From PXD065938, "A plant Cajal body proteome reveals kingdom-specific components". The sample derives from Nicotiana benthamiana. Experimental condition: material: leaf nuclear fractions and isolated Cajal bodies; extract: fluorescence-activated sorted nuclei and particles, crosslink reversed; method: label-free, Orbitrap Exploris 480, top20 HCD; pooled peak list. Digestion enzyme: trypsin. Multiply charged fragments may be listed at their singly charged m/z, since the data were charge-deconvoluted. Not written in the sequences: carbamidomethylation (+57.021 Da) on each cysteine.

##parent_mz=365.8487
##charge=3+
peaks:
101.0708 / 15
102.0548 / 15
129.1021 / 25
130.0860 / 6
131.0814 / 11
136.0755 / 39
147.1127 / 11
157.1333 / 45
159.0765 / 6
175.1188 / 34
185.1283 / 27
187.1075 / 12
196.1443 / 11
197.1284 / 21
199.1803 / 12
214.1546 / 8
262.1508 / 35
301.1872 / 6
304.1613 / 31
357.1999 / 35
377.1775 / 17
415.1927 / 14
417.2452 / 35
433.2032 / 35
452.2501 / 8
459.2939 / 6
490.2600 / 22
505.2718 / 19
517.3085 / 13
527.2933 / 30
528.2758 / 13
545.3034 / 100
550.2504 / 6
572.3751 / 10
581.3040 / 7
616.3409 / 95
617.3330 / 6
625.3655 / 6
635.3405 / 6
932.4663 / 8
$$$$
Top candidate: YKEELEER - 99%
Elemental formula: C47H74N12O18
Calculated monoisotopic mass: 1094.5244 Da
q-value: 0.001
Observed mass: 1094.524 Da
Stretches of unproven order: K2-E4
Assignments: 136.0755 is imm. Y, 433.2032 is y_3, 175.1188 is y_1, 304.1613 is y_2, 102.0548 is imm. E, 415.1927 is y_3-H2O, 528.2758 is y_4-H2O, 932.4663 is y_7, 550.2504 is b_4